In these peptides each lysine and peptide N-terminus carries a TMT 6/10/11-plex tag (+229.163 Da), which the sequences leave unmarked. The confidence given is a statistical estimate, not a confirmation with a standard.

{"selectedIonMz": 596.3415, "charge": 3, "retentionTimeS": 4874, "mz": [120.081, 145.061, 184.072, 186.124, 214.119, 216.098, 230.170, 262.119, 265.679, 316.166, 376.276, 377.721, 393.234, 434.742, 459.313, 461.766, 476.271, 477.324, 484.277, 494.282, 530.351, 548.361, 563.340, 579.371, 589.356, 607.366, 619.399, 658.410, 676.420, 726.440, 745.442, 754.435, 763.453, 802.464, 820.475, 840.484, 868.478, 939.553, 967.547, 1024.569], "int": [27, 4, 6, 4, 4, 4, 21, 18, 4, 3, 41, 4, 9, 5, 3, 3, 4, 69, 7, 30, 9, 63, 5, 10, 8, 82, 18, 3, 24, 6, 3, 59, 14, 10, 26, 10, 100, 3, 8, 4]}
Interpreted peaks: 376.276 = y1; 477.324 = y2; 548.361 = y3; 619.399 = y4; 676.420 = y5; 763.453 = y6; 820.475 = y7; 393.234 = b1; 494.282 = b2; 607.366 = b3; 754.435 = b4; 868.478 = b5; 967.547 = b6; 1024.569 = b7; 459.313 = y2-18; 530.351 = y3-18; 265.679 = y3-18^2; 658.410 = y5-18; 745.442 = y6-18; 802.464 = y7-18; 476.271 = b2-18; 589.356 = b3-18; 579.371 = a3; 726.440 = a4; 840.484 = a5; 939.553 = a6; 145.061 = internal GS; 186.124 = internal NV-28; 214.119 = internal NV; 216.098 = internal SGA; 262.119 = internal FN; 120.081 = Imm-F; 230.170 = intact tag
Call: YTIFNVGSGAATK
How sure: secure, 99%
PTMs: only the fixed ones; Chemical formula: C76[13C]8H133N17[15N]2O23; Theoretical neutral mass: 1786.0031 Da; Error: -0.2 ppm; Matched intensity: 96%; Cleavages seen: 12 of 12; Taxon: Drosophila melanogaster; Residues whose order the peaks leave open: none

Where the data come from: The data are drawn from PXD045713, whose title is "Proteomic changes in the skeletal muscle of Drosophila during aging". Organism(s): Drosophila melanogaster. The digestion used trypsin. Instrument: Orbitrap Fusion; fragmentation: HCD.